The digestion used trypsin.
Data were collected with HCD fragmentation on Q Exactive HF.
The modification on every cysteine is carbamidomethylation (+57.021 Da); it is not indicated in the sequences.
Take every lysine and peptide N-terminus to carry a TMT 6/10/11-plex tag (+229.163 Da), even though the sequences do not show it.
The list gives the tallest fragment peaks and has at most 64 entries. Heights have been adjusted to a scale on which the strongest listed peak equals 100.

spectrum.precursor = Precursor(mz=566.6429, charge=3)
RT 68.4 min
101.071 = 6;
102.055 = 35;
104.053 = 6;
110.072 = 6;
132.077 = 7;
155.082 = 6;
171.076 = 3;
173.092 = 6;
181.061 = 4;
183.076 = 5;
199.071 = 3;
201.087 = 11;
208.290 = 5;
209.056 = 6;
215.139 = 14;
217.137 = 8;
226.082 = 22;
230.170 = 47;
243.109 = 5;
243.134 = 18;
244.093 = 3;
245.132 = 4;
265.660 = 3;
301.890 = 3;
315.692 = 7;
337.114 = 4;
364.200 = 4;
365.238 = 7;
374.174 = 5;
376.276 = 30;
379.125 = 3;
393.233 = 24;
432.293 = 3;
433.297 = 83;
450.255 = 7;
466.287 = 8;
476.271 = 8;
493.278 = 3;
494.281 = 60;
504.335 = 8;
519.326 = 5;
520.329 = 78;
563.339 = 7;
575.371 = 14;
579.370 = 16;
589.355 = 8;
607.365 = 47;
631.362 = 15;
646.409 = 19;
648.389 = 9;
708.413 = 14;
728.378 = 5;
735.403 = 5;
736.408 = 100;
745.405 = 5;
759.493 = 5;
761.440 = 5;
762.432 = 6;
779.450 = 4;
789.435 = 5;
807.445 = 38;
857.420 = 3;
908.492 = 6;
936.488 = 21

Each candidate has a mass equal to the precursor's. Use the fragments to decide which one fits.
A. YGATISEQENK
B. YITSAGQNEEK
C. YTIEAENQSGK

C, sequence YTIEAENQSGK.

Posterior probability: 0.99
Fragment annotation:
| m/z | ion |
|---|---|
| 376.276 | y1 |
| 433.297 | y2 |
| 520.329 | y3 |
| 648.389 | y4 |
| 762.432 | y5 |
| 393.233 | b1 |
| 494.281 | b2 |
| 607.365 | b3 |
| 736.408 | b4 |
| 807.445 | b5 |
| 936.488 | b6 |
| 631.362 | y4-NH3 |
| 315.692 | y4-H2O^2+ |
| 745.405 | y5-NH3 |
| 476.271 | b2-H2O |
| 589.355 | b3-H2O |
| 789.435 | b5-H2O |
| 365.238 | a1 |
| 466.287 | a2 |
| 579.370 | a3 |
| 708.413 | a4 |
| 779.450 | a5 |
| 908.492 | a6 |
| 173.092 | internal EA-CO |
| 183.076 | internal EA-H2O |
| 201.087 | internal EA |
| 215.139 | internal TI |
| 226.082 | internal EN-H2O |
| 243.109 | internal NQ |
| 243.134 | internal IE |
| 244.093 | internal EN |
| 101.071 | imm(Q) |
| 102.055 | imm(E) |
| 230.170 | intact tag |